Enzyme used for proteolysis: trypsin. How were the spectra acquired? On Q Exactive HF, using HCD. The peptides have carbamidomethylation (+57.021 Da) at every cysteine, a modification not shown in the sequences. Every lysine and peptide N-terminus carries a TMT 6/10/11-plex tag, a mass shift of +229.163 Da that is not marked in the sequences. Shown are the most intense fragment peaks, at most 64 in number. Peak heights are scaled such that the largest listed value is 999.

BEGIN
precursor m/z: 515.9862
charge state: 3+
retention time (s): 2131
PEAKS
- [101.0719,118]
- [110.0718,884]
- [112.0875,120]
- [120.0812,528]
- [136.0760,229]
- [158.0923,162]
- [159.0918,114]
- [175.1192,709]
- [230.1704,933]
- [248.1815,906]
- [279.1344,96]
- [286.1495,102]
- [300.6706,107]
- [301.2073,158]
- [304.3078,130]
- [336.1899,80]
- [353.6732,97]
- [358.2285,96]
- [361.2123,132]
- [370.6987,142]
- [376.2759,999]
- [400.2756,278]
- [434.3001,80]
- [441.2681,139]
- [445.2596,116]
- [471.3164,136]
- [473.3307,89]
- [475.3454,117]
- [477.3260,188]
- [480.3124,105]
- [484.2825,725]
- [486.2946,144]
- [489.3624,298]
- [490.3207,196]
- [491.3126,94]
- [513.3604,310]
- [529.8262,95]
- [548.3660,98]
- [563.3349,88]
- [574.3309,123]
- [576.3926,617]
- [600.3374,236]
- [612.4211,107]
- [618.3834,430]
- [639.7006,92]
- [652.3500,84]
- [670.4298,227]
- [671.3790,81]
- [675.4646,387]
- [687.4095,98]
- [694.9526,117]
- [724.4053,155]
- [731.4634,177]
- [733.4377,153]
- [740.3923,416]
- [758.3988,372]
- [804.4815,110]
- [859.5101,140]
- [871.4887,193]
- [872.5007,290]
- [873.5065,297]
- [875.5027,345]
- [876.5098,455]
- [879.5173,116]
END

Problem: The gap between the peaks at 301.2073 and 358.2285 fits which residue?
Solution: Delta = 57.0212; match: glycine (G) (residue mass 57.0215).

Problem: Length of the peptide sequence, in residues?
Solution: 11 amino acid residues.

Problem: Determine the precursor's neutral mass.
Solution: 1544.937 Da, where the mass equals 3 times (m/z − 1.00728).

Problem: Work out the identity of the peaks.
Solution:
m/z 376.2759: y1
m/z 489.3624: y2
m/z 576.3926: y3
m/z 675.4646: y4
m/z 301.2073: b1
m/z 358.2285: b2
m/z 486.2946: b3
m/z 600.3374: b4
m/z 671.3790: b5
m/z 758.3988: b6
m/z 871.4887: b7
m/z 740.3923: b6-H2O
m/z 101.0719: imm Q
m/z 230.1704: cleaved tag

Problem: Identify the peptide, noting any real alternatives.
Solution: AGQNASIVSLK
Estimated probability: 0.99
Alternatives: none close

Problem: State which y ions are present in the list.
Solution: y1, y2, y3 and y4.

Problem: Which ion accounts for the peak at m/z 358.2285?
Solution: m/z 358.2285, ion b2, the first 2 residues (AG), charge 1+.